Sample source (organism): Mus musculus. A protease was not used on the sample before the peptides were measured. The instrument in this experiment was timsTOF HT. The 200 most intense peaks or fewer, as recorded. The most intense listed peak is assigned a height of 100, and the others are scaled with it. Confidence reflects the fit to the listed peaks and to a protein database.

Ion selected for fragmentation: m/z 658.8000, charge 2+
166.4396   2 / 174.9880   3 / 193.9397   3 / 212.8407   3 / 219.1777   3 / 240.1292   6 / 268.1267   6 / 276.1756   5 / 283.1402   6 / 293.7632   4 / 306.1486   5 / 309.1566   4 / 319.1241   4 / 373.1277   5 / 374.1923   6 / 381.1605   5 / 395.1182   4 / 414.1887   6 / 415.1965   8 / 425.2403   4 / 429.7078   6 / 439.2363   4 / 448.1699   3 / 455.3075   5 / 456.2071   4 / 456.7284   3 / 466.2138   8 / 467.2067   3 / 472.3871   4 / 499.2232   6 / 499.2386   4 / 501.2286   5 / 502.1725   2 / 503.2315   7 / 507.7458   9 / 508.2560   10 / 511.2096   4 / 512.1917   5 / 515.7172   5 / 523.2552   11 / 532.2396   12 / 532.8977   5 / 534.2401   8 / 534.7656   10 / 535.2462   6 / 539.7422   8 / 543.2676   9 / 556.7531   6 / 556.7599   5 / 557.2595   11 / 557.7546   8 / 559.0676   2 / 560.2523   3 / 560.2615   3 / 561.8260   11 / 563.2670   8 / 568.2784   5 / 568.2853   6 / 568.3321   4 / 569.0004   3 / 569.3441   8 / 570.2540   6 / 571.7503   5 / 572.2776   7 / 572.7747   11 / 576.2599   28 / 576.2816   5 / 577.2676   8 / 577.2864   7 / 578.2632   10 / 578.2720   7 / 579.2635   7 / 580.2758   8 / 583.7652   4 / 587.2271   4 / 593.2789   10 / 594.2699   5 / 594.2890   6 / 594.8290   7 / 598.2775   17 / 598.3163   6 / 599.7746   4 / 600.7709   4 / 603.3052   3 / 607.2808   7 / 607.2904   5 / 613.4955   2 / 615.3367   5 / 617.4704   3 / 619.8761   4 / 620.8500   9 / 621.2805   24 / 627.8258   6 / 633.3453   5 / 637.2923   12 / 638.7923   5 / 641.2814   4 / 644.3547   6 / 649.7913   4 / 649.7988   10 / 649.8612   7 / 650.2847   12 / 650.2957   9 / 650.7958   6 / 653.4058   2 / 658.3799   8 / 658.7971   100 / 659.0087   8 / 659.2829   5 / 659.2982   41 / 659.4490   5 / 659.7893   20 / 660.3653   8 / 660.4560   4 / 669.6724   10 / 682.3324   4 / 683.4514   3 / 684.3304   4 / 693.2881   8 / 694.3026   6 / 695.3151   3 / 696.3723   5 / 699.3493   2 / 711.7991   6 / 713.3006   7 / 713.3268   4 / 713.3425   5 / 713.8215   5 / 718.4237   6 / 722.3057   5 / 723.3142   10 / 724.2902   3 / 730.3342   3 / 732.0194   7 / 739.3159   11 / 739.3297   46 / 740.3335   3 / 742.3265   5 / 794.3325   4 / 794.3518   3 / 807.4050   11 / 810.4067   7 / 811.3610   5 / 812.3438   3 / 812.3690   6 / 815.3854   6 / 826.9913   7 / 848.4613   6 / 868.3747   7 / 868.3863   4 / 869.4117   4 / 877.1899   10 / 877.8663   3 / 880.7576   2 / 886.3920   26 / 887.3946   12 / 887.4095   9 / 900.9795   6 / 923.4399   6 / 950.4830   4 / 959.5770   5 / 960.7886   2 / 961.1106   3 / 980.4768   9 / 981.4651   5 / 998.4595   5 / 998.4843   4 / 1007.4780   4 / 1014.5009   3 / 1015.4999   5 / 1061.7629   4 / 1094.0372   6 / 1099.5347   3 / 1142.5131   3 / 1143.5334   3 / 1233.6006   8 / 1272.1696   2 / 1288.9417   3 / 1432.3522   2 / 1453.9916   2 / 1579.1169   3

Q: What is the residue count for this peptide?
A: Length: 10 residues.

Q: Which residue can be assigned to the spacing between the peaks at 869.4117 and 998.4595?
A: A residue mass of 129.0426, that of glutamate (E), matches the observed gap of 129.0478.

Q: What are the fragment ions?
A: 319.1241 y3 +NEG, 448.1699 y4 +E, 576.2599 y5 +K, 739.3297 y6 +Y, 886.3920 y7 +F, 1014.5009 y8 +K, 507.7458 y8++, 1143.5334 y9 +E, 572.2776 y9++, 578.2632 b4, 869.4117 b6 +YK, 998.4595 b7 +E, 556.7599 b8++ +N, 621.2805 b9++ +E, 722.3057 y6-NH3, 868.3747 y7-H2O, 499.2386 y8-NH3++, 563.2670 y9-H2O++, 560.2523 b4-H2O, 723.3142 b5-H2O, 724.2902 b5-NH3, 649.7988 precursor-H2O++, 650.2847 precursor-NH3++, 658.7971 precursor++, 439.2363 internal KFY, 501.2286 internal KENE, 535.2462 internal YKEN, 568.2784 internal EKFY, 577.2676 y5 isotope, 579.2635 b4 isotope, 650.2957 precursor-H2O++ isotope, 650.7958 precursor-H2O++ 2nd isotope, 659.2982 precursor++ isotope, 740.3335 y6 isotope, 887.3946 y7 isotope

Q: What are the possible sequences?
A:
- [+42.0106]-MEKFYKENEG (near certain)

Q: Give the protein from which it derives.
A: Transcription elongation factor A protein-like 5 (Tceal5, Q8CCT4), residues 1 to 10.